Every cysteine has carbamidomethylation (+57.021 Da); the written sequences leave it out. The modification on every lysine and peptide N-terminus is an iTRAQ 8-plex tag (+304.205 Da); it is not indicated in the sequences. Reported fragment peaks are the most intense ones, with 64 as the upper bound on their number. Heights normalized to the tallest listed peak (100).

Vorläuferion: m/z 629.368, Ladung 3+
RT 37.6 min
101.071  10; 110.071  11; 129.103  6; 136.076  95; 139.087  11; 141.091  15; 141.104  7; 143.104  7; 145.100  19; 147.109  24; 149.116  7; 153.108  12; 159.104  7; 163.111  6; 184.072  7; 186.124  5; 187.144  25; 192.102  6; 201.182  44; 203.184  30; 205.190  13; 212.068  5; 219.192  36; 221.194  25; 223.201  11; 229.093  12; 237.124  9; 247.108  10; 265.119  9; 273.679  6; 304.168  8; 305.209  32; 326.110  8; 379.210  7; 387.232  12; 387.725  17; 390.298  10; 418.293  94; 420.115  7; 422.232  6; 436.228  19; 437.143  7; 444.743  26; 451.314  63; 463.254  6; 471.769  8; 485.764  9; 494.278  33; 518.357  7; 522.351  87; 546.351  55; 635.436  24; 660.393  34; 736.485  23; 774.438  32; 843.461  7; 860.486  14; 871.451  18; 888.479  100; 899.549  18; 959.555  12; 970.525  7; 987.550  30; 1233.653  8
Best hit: LQNNNVYTIAK (secure)
Modified residues: only the fixed ones
Chemical formula: C70[13C]14H140N22[15N]2O24
Monoisotopic mass: 1885.0883 Da
Share of listed intensity explained: 59%
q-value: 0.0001
Peak identities:
101.071  10 [Imm-Q]; 110.071  11 [none]; 129.103  6 [none]; 136.076  95 [Imm-Y]; 139.087  11 [none]; 141.091  15 [none]; 141.104  7 [none]; 143.104  7 [none]; 145.100  19 [none]; 147.109  24 [none]; 149.116  7 [none]; 153.108  12 [none]; 159.104  7 [none]; 163.111  6 [none]; 184.072  7 [none]; 186.124  5 [none]; 187.144  25 [none]; 192.102  6 [none]; 201.182  44 [none]; 203.184  30 [none]; 205.190  13 [none]; 212.068  5 [none]; 219.192  36 [none]; 221.194  25 [none]; 223.201  11 [none]; 229.093  12 [int NN]; 237.124  9 [none]; 247.108  10 [none]; 265.119  9 [none]; 273.679  6 [none]; 304.168  8 [none]; 305.209  32 [tag ion]; 326.110  8 [none]; 379.210  7 [none]; 387.232  12 [none]; 387.725  17 [none]; 390.298  10 [a1+]; 418.293  94 [b1+]; 420.115  7 [none]; 422.232  6 [none]; 436.228  19 [none]; 437.143  7 [none]; 444.743  26 [none]; 451.314  63 [y1+]; 463.254  6 [none]; 471.769  8 [none]; 485.764  9 [none]; 494.278  33 [none]; 518.357  7 [a2+]; 522.351  87 [y2+]; 546.351  55 [b2+]; 635.436  24 [y3+]; 660.393  34 [b3+]; 736.485  23 [y4+]; 774.438  32 [b4+]; 843.461  7 [none]; 860.486  14 [a5+]; 871.451  18 [b5-NH3+]; 888.479  100 [b5+]; 899.549  18 [y5+]; 959.555  12 [a6+]; 970.525  7 [b6-NH3+]; 987.550  30 [b6+]; 1233.653  8 [b8-H2O+]

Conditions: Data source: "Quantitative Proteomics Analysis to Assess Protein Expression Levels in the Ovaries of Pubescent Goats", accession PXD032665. The sample comes from Capra hircus. Sample conditions: strain: Anhui white goat; material: ovary; itraq mix: prepubertal and pubertal ovaries. Digest: trypsin. Instrument of acquisition: Q Exactive HF.